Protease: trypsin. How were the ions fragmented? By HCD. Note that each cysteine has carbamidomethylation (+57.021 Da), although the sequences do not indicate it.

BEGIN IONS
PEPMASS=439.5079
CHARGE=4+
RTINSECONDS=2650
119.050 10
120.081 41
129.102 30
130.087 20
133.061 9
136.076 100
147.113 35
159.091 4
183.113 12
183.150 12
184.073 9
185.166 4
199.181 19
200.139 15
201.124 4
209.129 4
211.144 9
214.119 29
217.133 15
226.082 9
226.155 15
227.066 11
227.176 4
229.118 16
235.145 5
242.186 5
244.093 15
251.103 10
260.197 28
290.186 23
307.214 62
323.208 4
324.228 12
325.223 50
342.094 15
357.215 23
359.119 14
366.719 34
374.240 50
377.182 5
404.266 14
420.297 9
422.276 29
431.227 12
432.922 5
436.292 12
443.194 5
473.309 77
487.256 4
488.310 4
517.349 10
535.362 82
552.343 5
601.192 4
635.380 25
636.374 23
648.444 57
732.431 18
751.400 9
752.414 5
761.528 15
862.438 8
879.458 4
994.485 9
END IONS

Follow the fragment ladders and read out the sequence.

Precursor record: m/z 439.5079 | charge 4+ | neutral mass 1754.002 Da.

Series: y; read from: C-terminus; start: water plus a proton (19.018):
y1 147.113: +128.095 = K
y2 260.197: +113.084 = L/I
y3 374.240: +114.043 = N
y4 473.309: +99.069 = V
y5 636.374: +163.065 = Y
y6 751.400: +115.026 = D
y7 879.458: +128.058 = Q
y8 994.485: +115.027 = D
Taking the last y ion from MH+ leaves 760.52 = a gap of unknown composition

We read the b series from the N-terminus, starting from a proton (1.007):
b2 226.155: +225.148 = a gap, perhaps K + P
b3 325.223: +99.068 = V
b4 422.276: +97.053 = P
b5 535.362: +113.086 = L/I
b6 648.444: +113.082 = L/I
b7 761.528: +113.084 = L/I

Reading, N- to C-terminus: [225.148]VPLLLDQDYVNLK (unresolved stretches are given as masses). Each L may be isoleucine.

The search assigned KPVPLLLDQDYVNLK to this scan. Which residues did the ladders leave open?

KP accounts for the 225.148 gap (calc. 225.148).
Whole peptide: calculated 1753.998 Da, measured 1754.002.

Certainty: near certain, 99%
Interpreted peaks:
129.102	y_1-H2O
130.087	y_1-NH3
136.076	imm. Y
147.113	y_1
183.150	internal PL-CO
199.181	internal LL-CO
201.124	internal LD-CO
209.129	b_2-NH3
211.144	internal PL
214.119	internal VN
226.155	b_2
227.176	internal LL
229.118	internal LD
242.186	y_2-H2O
244.093	internal DQ
260.197	y_2
307.214	b_3-H2O
324.228	internal PLL
325.223	b_3
357.215	y_3-NH3
359.119	internal DQD
374.240	y_3
377.182	internal YVN
404.266	b_4-H2O
422.276	b_4
431.227	y_7-H2O^2+
473.309	y_4
517.349	b_5-H2O
535.362	b_5
552.343	internal PLLLD
636.374	y_5
648.444	b_6
751.400	y_6
761.528	b_7
862.438	y_7-NH3
879.458	y_7
994.485	y_8